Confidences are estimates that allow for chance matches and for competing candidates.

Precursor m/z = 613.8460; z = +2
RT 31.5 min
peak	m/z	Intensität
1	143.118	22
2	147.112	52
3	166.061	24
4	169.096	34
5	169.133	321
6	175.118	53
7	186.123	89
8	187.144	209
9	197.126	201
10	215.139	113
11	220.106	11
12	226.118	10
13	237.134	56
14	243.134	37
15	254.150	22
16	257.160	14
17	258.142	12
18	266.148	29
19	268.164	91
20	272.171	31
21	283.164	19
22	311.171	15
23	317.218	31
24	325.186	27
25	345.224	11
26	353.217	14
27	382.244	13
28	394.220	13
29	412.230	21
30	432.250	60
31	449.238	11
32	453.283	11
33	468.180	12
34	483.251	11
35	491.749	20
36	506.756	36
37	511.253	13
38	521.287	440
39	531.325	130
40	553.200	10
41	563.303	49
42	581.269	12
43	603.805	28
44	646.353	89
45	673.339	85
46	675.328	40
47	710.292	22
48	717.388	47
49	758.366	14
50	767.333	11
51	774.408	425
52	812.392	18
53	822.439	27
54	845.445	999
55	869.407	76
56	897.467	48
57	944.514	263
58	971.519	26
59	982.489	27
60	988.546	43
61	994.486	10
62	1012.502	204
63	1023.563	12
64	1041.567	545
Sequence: GKPVAGADVSGIR
Certainty: secure
Theoretical neutral mass: 1225.6779 Da; Explained intensity: 70%; Bonds covered: 9 of 12; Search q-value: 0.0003; Neutral mass: 1225.677 Da; Stretches of unproven order: G1-K2, V9-S10, G11-I12
Assigned peaks: 169.096: b2-NH3; 169.133: int(PV-CO); 175.118: y1; 186.123: b2; 197.126: int(PV); 258.142: int(SGI); 266.148: b3-NH3; 268.164: int(PVA); 325.186: int(PVAG); 345.224: y3; 382.244: b4; 453.283: b5; 511.253: int(PVAGAD); 521.287: y11++; 531.325: y5; 646.353: y6; 717.388: y7; 774.408: y8; 845.445: y9; 944.514: y10; 1023.563: y11-H2O; 1041.567: y11

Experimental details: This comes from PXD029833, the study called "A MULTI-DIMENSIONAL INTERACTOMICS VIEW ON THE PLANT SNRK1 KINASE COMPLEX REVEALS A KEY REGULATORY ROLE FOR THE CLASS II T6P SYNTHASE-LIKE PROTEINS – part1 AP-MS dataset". The sample comes from Arabidopsis thaliana. The protease here was trypsin.